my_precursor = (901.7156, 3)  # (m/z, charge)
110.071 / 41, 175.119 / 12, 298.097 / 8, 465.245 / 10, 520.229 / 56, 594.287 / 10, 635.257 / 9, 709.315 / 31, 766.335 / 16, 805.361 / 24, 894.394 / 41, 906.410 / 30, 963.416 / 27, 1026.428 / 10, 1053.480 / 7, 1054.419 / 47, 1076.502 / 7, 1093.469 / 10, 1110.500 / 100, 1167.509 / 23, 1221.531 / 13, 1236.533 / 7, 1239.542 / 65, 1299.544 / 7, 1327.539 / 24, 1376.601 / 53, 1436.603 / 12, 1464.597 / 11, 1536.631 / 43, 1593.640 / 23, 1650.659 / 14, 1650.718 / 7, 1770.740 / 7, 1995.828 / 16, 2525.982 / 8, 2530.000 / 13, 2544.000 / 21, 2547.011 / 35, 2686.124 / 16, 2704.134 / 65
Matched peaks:
mz,ion
175.119,y1 +R
520.229,y4 +C(cam)GQ
635.257,y5 +D
805.361,y7 +GL
906.410,y8 +T
1053.480,y9 +F
1110.500,y10 +G
1239.542,y11 +E
1376.601,y12 +H
1536.631,y13 +C(cam)
465.245,b1 +(tmtpro)-C(cam)
594.287,b2 +E
709.315,b3 +D
766.335,b4 +G
894.394,b5 +Q
1054.419,b6 +C(cam)
1167.509,b7 +I
1327.539,b8 +C(cam)
1464.597,b9 +H
1593.640,b10 +E
1650.659,b11 +G
1093.469,y10-NH3
1221.531,y11-H2O
1026.428,b15-NH3²⁺
1299.544,a8
1436.603,a9
298.097,int(C(cam)H)
110.071,imm H
Peptide candidates:
1. (tmtpro)-C(cam)EDGQC(cam)IC(cam)HEGFTGLDC(cam)GQR, high
Calculated monoisotopic mass: 2702.1266 Da; Precursor error: -0.6 ppm; Observed mass: 2702.125 Da

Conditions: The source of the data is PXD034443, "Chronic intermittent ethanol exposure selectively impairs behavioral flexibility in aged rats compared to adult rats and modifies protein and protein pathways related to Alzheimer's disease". The sample was prepared from Rattus norvegicus. Digestion enzyme: trypsin. The instrument was Q Exactive HF.